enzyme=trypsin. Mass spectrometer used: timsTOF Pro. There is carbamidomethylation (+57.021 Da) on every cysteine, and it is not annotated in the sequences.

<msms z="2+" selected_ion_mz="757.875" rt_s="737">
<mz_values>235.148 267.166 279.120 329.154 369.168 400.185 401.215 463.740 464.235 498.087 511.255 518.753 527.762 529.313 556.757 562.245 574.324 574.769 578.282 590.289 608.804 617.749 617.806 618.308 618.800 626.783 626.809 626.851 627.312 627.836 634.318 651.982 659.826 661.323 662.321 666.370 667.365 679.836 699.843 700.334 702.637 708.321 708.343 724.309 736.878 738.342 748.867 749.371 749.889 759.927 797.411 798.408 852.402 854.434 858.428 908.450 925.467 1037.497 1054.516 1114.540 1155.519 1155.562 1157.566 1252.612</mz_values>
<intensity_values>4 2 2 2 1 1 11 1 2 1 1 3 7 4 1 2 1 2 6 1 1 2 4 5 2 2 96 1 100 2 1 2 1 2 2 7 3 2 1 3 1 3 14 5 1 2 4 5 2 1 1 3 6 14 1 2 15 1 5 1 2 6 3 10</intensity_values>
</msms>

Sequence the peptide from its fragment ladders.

The precursor is at m/z 757.875, its charge is 2+, and its neutral mass is 1513.735 Da.

y ladder as read from the C-terminus, with water plus a proton (19.018) as the base:
y ion 401.215: +382.197 = an unread stretch
y ion 529.313: +128.098 = K
y ion 666.370: +137.057 = H
y ion 797.411: +131.041 = M
y ion 854.434: +57.023 = G
y ion 925.467: +71.033 = A
y ion 1054.516: +129.049 = E
y ion 1155.562: +101.046 = T
y ion 1252.612: +97.050 = P
From the last y ion up to MH+: 262.13 = a gap that fits V + Y (order open)

From a start of one proton (1.007), the b ions read from the N-terminal end:
b ion 590.289: +589.282 = an unread stretch
b ion 661.323: +71.034 = A
b ion 1114.540: +453.217 = an unread stretch
What is left from the last b ion to MH+ less water: 382.19 = an unread stretch

Reading, N- to C-terminus: <262.13>PTEAGMHK<382.197> (unresolved stretches are given as masses).

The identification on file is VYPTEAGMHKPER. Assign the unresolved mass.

VY accounts for the 262.13 gap (calc. 262.132).
PER accounts for the 382.197 gap (calc. 382.196).
Peptide mass: 1513.735 Da (calculated).

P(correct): 99%
Peaks accounted for:
235.148	a2
401.215	y3
518.753	y9-H2O++
527.762	y9++
529.313	y4
578.282	y10++
590.289	b5
617.806	y11-H2O++
618.308	y11-H2O++ iso1
626.809	y11++
627.312	y11++ iso1
661.323	b6
666.370	y5
700.334	b7-H2O
708.343	y12++
748.867	precursor-H2O++
749.371	precursor-NH3++
797.411	y6
854.434	y7
908.450	y8-NH3
925.467	y8
1037.497	y9-NH3
1054.516	y9
1114.540	b10
1155.562	y10
1252.612	y11